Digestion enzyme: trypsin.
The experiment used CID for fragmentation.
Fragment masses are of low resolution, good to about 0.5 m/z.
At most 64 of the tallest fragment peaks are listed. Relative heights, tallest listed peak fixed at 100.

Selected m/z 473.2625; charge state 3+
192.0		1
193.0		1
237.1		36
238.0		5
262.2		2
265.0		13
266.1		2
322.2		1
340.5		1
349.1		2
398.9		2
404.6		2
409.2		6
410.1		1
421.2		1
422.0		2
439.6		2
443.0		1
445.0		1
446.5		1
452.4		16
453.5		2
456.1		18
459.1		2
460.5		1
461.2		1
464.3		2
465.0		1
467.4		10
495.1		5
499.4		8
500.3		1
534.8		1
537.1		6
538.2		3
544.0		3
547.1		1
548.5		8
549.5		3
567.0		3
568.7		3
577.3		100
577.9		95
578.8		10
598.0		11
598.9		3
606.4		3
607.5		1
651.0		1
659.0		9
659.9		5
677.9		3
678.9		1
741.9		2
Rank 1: TYGVSFFLVKEK
Certainty: 99%
Mods: none
Formula: C69H104N14O18
Theoretical neutral mass: 1416.7653 Da
Matched intensity: 45%
Bonds covered: 4 of 11
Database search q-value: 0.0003
Order not fixed by the main ion series: G3-V4, F6-K12
Assigned peaks:
| m/z | ion |
|---|---|
| 237.1 | a(2) |
| 265.0 | b(2) |
| 456.1 | y(7)++ |
| 467.4 | precursor-H2O+++ |
| 499.4 | y(8)++ |
| 577.3 | y(10)++ |
| 659.0 | y(11)++ |